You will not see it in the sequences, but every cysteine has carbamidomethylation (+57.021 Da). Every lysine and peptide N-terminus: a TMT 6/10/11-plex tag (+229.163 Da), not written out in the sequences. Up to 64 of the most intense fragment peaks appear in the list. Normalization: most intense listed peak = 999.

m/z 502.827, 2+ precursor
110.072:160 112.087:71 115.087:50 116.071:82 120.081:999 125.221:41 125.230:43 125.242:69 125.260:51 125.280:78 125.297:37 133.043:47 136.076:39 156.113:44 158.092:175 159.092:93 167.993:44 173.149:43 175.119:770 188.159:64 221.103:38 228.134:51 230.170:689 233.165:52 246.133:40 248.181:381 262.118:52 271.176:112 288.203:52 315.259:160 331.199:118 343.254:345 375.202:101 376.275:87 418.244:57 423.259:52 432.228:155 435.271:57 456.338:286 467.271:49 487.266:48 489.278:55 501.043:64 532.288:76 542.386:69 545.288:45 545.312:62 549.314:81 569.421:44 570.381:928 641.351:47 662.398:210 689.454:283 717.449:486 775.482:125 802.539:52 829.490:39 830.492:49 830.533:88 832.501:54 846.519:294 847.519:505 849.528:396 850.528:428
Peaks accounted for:
112.087,R-NH3 immonium
120.081,F immonium
158.092,y(1)-NH3
175.119,y(1)
228.134,internal GGL
230.170,tag ion
271.176,y(2)-NH3
288.203,y(2)
315.259,a(1)
343.254,b(1)
375.202,internal GGLF
418.244,y(3)-NH3
435.271,y(3)
542.386,a(4)
570.381,b(4)
662.398,y(6)
689.454,a(5)
717.449,b(5)
802.539,a(6)
830.533,b(6)
Candidate peptides:
- LGGLFLR (confidence 0.55)
- IGGLFLR (confidence 0.05)
- IGGLFIR (confidence 0.05)
These differ only by I and L, which have the same mass.

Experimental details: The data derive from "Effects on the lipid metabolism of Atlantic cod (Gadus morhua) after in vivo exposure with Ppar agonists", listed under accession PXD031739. The analysed material came from Gadus morhua. Sample details: material: liver. Enzyme used for proteolysis: trypsin. Acquired on Q Exactive with HCD.